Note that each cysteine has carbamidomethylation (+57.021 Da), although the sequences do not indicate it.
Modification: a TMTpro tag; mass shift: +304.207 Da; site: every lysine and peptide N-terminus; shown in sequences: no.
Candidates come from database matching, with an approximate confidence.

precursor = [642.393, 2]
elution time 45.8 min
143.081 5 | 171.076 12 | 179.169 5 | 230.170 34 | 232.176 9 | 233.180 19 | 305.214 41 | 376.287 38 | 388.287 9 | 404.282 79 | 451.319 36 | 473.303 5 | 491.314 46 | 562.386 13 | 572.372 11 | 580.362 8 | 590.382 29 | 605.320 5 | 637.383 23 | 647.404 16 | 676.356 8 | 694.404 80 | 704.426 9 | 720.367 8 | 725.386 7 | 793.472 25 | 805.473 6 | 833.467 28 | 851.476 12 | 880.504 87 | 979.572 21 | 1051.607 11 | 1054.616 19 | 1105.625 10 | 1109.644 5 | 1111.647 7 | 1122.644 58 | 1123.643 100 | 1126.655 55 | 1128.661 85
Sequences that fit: {"VSVGGEK": "almost certain, 99%"}
Theoretical neutral mass: 1282.7742 Da; Cleavages seen: 6 of 6; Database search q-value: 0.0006; Protein match: Complement factor B (CFB, P00751); Species: Homo sapiens; Residues whose order the peaks leave open: none
Labelled peaks: y6 = 880.504, y4 = 694.404, b1 = 404.282, b2 = 491.314, tag ion = 305.214, a1 = 376.287, y1 = 451.319, b3 = 590.382, b6 = 833.467, y5 = 793.472, y3 = 637.383, b4 = 647.404, a3 = 562.386, b3-H2O = 572.372, b5 = 704.426, y2 = 580.362, a6 = 805.473, b2-H2O = 473.303

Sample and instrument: In terms of species, the sample is from Homo sapiens. Protease: trypsin. Fragmentation: HCD; instrument: Orbitrap Exploris 480.